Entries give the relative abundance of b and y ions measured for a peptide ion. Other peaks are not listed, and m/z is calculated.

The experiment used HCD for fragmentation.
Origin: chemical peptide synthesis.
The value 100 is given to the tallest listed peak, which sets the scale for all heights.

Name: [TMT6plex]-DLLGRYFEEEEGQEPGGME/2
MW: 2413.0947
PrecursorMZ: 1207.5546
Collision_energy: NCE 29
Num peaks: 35
148.060 2 y1+
279.101 4 y2+
336.122 1 y3+
345.197 16 b1+
393.144 3 y4+
458.281 5 b2+
490.197 100 y5+
571.365 7 b3+
619.239 7 y6+
628.387 1 b4+
676.856 2 b9++
741.377 4 b10++
747.298 1 y7+
784.488 3 b5+
804.319 3 y8+
805.899 8 b11++
834.409 2 b12++
898.439 16 b13++
933.362 2 y9+
947.551 2 b6+
962.960 61 b14++
1011.486 9 b15++
1039.997 11 b16++
1062.404 2 y10+
1068.508 20 b17++
1094.620 2 b7+
1134.028 17 b18++
1223.662 5 b8+
1352.705 4 b9+
1481.747 4 b10+
1610.790 5 b11+
1667.811 2 b12+
1795.870 4 b13+
1843.744 1 y16+
1924.913 14 b14+

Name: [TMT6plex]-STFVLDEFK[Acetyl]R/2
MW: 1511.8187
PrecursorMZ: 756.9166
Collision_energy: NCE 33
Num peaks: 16
175.119 100 y1+
317.202 52 b1+
345.224 7 y2+
418.250 31 b2+
492.293 39 y3+
548.295 2 y8++
565.318 30 b3+
621.336 89 y4+
664.387 33 b4+
777.471 14 b5+
849.446 8 y6+
892.498 39 b6+
948.515 4 y7+
1021.540 8 b7+
1095.583 3 y8+
1168.609 4 b8+

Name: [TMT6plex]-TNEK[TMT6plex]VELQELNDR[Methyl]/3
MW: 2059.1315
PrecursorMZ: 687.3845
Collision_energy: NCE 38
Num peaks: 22
189.135 100 y1+
304.162 42 y2+
331.218 12 b1+
418.204 4 y3+
445.261 6 b2+
466.284 17 b4++
515.818 17 b5++
531.289 12 y4+
574.303 13 b3+
580.340 46 b6++
636.882 15 b7++
660.331 6 y5+
700.911 23 b8++
743.925 9 y10++
765.432 29 b9++
788.390 8 y6+
821.974 8 b10++
865.468 5 y12++
901.474 13 y7+
936.509 13 b12++
1030.516 8 y8+
1129.585 5 y9+

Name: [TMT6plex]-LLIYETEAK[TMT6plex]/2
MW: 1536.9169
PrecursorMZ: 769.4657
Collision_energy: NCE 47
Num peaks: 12
343.254 100 b1+
376.276 17 y1+
447.313 15 y2+
456.338 67 b2+
569.422 20 b3+
576.355 5 y3+
677.403 6 y4+
732.486 6 b4+
806.446 2 y5+
861.528 4 b5+
969.509 3 y6+
1082.593 1 y7+

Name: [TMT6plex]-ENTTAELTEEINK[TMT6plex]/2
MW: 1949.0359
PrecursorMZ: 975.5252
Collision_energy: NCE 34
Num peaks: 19
359.213 46 b1+
376.276 100 y1+
473.256 23 b2+
490.319 62 y2+
574.303 23 b3+
603.403 31 y3+
675.351 15 b4+
732.445 23 y4+
746.388 31 b5+
861.488 23 y5+
875.431 46 b6+
962.536 46 y6+
988.515 23 b7+
1075.620 31 y7+
1204.662 23 y8+
1275.699 23 y9+
1347.648 31 b10+
1376.747 15 y10+
1591.838 15 y12+

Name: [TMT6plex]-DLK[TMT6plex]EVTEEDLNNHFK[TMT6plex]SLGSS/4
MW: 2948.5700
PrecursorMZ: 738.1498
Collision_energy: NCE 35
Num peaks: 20
345.197 18 b1+
408.273 5 b3++
472.794 18 b4++
522.329 18 b5++
546.306 11 y8++
572.853 10 b6++
603.327 7 y9++
637.374 20 b7++
660.349 9 y10++
666.018 3 b13+++
701.895 15 b8++
715.041 8 b14+++
716.891 10 y11++
759.409 100 b9++
807.477 21 y6+
815.951 18 b10++
872.972 33 b11++
929.994 25 b12++
954.546 31 y7+
1091.605 5 y8+

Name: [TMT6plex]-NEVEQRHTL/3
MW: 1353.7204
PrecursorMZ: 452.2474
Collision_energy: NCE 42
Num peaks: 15
132.102 8 y1+
233.150 8 y2+
344.213 58 b1+
370.208 3 y3+
473.256 100 b2+
493.267 25 b6++
526.310 5 y4+
561.796 2 b7++
572.324 20 b3+
654.368 8 y5+
701.367 15 b4+
783.411 8 y6+
829.425 7 b5+
882.479 2 y7+
985.526 1 b6+

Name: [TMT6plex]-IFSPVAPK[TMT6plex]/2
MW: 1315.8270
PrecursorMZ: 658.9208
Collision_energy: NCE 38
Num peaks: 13
343.254 48 b1+
376.276 30 y1+
473.328 100 y2+
490.323 30 b2+
544.366 33 y3+
577.355 34 b3+
643.434 4 y4+
674.407 2 b4+
740.487 26 y5+
773.476 14 b5+
827.519 9 y6+
844.513 17 b6+
974.587 10 y7+

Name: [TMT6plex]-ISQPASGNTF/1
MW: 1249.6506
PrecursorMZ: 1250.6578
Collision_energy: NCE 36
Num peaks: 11
267.134 3 y2+
343.254 60 b1+
430.286 78 b2+
558.345 100 b3+
655.398 13 b4+
693.320 16 y7+
726.435 22 b5+
813.467 11 b6+
870.488 7 b7+
984.531 11 b8+
1085.579 2 b9+